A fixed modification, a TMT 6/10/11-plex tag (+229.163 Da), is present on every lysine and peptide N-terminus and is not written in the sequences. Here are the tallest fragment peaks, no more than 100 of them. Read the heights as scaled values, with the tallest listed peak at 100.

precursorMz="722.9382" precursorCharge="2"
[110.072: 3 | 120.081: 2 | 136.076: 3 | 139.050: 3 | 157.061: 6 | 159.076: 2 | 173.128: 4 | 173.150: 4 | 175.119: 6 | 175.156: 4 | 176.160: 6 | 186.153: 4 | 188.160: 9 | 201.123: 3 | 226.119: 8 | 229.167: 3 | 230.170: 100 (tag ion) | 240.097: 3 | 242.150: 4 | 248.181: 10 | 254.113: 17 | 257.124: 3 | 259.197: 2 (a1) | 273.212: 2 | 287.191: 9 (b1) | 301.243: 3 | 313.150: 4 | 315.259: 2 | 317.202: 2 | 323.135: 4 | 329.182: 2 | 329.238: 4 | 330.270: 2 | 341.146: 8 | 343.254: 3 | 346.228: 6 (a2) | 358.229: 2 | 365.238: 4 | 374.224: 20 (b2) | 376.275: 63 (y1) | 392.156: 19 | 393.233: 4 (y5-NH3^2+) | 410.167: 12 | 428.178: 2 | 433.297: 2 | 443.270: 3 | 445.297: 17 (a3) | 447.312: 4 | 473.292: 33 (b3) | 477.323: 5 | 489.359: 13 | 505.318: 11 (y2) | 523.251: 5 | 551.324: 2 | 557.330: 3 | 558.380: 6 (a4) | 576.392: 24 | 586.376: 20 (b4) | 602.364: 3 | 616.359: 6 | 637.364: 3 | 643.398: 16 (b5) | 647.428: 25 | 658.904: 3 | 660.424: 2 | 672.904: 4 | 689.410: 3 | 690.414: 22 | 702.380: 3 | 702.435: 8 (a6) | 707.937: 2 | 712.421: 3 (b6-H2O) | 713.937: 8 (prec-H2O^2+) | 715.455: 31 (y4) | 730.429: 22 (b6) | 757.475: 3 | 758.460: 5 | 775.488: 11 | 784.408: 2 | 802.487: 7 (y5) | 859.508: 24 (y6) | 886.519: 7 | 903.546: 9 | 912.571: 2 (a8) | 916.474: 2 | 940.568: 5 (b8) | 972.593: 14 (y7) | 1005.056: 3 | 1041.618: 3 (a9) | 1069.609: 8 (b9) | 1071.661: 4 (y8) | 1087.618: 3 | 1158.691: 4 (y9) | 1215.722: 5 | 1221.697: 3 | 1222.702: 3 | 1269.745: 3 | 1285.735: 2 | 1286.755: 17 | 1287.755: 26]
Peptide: GSVIGSPLEK (prob. 99%)
Mods: only the fixed ones
Chemical formula: C59[13C]8H115N13[15N]2O19
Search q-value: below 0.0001
Protein: Fetuin B (FETUB, F6RRV1)
Protein positions: 245-254
Species: Equus caballus
Observed mass: 1443.862 Da
Residues whose order the peaks leave open: P7-L8

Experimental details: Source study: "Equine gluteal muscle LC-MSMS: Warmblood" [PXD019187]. Source species: Equus caballus. Recorded for this sample: strain: Warmblood; material: gluteus medius muscle; mixed groups: myofibrillar myopathy and control horses in one TMT10 set; extract: RIPA buffer protein extract, tryptic peptides. Digestion protease: trypsin. The measurements were made on Q Exactive HF.